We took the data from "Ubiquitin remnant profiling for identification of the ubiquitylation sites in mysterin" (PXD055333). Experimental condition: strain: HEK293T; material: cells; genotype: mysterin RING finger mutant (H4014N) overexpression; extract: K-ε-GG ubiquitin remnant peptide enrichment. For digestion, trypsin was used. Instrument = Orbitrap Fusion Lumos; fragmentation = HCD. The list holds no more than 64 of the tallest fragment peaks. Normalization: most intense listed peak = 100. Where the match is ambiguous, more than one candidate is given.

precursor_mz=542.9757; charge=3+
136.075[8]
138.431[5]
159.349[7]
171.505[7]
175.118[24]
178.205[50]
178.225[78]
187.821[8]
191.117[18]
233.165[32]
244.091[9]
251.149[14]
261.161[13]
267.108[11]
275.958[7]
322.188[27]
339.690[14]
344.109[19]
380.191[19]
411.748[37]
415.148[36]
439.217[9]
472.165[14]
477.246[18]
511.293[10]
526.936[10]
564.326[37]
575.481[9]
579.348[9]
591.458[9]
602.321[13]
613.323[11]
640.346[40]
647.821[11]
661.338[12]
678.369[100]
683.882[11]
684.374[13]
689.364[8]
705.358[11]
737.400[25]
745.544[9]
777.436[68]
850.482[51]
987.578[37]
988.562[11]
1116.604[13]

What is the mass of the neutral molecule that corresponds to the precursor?
It comes to 1625.905 Da, via (m/z − 1.00728) × 3.

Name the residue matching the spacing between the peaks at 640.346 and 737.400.
The spacing comes out at 97.054. That corresponds to proline (P), residue mass 97.053.

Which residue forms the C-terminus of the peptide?
Arginine, R.

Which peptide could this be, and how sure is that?
FLLHEPIVNK(gg)FR
Posterior probability: 99%

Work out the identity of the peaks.
y1 at 175.118; a2 at 233.165; int. LH at 251.149; b2 at 261.161; int. HE at 267.108; y2 at 322.188; y4^2 at 339.690; int. LHE at 380.191; int. LHEP at 477.246; y3 at 564.326; b5 at 640.346; y4-NH3 at 661.338; y4 at 678.369; y10^2 at 683.882; b6 at 737.400; y5 at 777.436; b7 at 850.482; y7 at 987.578; y8 at 1116.604

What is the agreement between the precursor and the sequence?
Using the theoretical m/z of 542.9753, one obtains an error of +0.7 ppm.

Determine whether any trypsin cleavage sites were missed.
None present.

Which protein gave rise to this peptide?
Pescadillo homolog (PES1, O00541), residues 72 to 83.